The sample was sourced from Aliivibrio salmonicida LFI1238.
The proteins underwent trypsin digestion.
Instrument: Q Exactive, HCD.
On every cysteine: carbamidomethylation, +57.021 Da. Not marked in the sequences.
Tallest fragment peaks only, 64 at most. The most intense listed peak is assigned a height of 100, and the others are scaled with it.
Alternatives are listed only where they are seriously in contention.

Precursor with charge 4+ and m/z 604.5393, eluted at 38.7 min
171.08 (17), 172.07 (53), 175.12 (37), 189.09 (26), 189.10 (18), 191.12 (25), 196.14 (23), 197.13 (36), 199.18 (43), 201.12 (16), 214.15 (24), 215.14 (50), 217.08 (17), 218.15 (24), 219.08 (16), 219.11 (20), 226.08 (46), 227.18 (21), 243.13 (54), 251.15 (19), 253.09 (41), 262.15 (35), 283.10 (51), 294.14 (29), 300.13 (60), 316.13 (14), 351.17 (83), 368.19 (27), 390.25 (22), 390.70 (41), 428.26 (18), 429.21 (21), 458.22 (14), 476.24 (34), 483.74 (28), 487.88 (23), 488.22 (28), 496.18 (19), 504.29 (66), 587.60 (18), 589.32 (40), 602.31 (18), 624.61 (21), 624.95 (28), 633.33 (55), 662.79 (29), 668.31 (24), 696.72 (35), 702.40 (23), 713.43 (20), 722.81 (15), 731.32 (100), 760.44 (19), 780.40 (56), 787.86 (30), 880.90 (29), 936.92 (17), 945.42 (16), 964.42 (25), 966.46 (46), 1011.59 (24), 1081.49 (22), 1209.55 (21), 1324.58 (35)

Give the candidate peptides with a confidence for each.
GNQILEWLHDQDGEFENKSR
Conf.: almost certain

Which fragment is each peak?
b2+ = 172.07 | y1+ = 175.12 | int(IL-CO) = 199.18 | int(LE-CO) = 215.14 | int(IL) = 227.18 | int(LE) = 243.13 | int(LH) = 251.15 | int(HD) = 253.09 | y2+ = 262.15 | b3-NH3+ = 283.10 | b3+ = 300.13 | int(EW) = 316.13 | y3+ = 390.25 | y6++ = 390.70 | int(LEW) = 429.21 | y8++ = 483.74 | y12+++ = 487.88 | y12+++ 13C = 488.22 | int(HDQD) = 496.18 | y4+ = 504.29 | y14+++ = 587.60 | y5+ = 633.33 | y11++ = 662.79 | y16+++ = 668.31 | y12-NH3++ = 722.81 | y12++ = 731.32 | y6+ = 780.40 | y13++ = 787.86 | y14++ = 880.90 | y15-NH3++ = 936.92 | y15++ = 945.42 | y8+ = 966.46 | y9+ = 1081.49 | y10+ = 1209.55 | y11+ = 1324.58

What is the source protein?
Membrane protein, putative phage protein (VSAL_I1921, B6EGM6), residues 91 to 110.